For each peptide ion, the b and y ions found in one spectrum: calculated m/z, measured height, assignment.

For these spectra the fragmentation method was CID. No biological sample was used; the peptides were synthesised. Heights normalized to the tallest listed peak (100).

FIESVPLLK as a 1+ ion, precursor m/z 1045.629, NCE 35
373.281,1.53 y3
390.202,1.83 b3
470.334,100.00 y4
477.234,1.88 b4
569.402,3.75 y5
576.303,2.87 b5
656.434,13.29 y6
673.356,0.47 b6
785.477,5.23 y7
786.440,0.98 b7
898.561,0.65 y8
899.524,2.38 b8

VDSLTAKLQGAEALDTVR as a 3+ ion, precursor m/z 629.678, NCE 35
215.103,6.36 b2
274.187,2.68 y2
302.135,3.96 b3
302.177,3.96 y5(2+)
337.695,0.72 y6(2+)
358.203,0.18 b7(2+)
375.235,7.35 y3
402.217,2.34 y7(2+)
415.219,4.07 b4
437.735,2.03 y8(2+)
466.246,3.03 y9(2+)
478.774,3.58 b9(2+)
490.262,45.02 y4
507.285,1.17 b10(2+)
516.266,3.49 b5
530.275,4.29 y10(2+)
542.803,11.21 b11(2+)
586.817,4.80 y11(2+)
587.304,8.25 b6
603.346,40.43 y5
607.325,26.05 b12(2+)
642.843,19.03 b13(2+)
650.865,8.20 y12(2+)
674.383,35.01 y6
686.383,40.38 y13(2+)
699.385,12.06 b14(2+)
715.398,2.57 b7
736.907,100.00 y14(2+)
756.899,10.35 b15(2+)
793.449,18.52 y15(2+)
803.426,22.74 y7
807.423,6.29 b16(2+)
828.483,15.83 b8
836.965,90.58 y16(2+)
856.957,3.52 b17(2+)
874.463,2.58 y8
894.479,14.16 y17(2+)
931.484,12.61 y9
956.541,6.63 b9
1013.563,1.26 b10
1059.543,0.47 y10
1084.600,2.75 b11
1172.627,0.36 y11
1213.642,0.87 b12
1284.679,0.70 b13
1397.763,0.04 b14

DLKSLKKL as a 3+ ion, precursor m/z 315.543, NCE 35
132.102,2.31 y1
194.650,0.62 y3(2+)
222.626,0.67 b4(2+)
229.118,7.79 b2
251.192,1.99 y4(2+)
260.197,4.53 y2
279.168,0.70 b5(2+)
294.708,22.14 y5(2+)
343.216,0.40 b6(2+)
357.213,2.09 b3
358.755,100.00 y6(2+)
388.292,7.15 y3
407.263,26.94 b7(2+)
415.297,31.46 y7(2+)
444.245,1.96 b4
501.376,1.07 y4
557.329,1.69 b5
588.408,5.71 y5
685.424,0.69 b6
716.503,0.05 y6

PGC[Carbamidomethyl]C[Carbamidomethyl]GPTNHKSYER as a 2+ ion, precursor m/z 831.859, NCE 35
304.162,3.78 y2
315.112,14.38 b3
467.225,22.60 y3
467.230,22.60 y7(2+)
475.143,9.91 b4
517.754,0.57 y8(2+)
532.164,8.75 b5
554.257,100.00 y4
555.234,14.40 b10(2+)
594.791,7.08 y10(2+)
629.217,1.99 b6
674.807,5.70 y11(2+)
680.282,2.24 b12(2+)
682.352,53.42 y5
730.265,10.50 b7
744.803,12.57 b13(2+)
754.822,40.45 y12(2+)
783.333,56.93 y13(2+)
819.411,44.95 y6
844.308,10.71 b8
933.454,23.57 y7
981.367,40.48 b9
1034.501,4.28 y8
1109.462,62.94 b10
1131.554,38.11 y9
1188.576,56.05 y10
1196.494,3.24 b11
1348.606,27.51 y11
1359.557,12.01 b12
1488.599,26.03 b13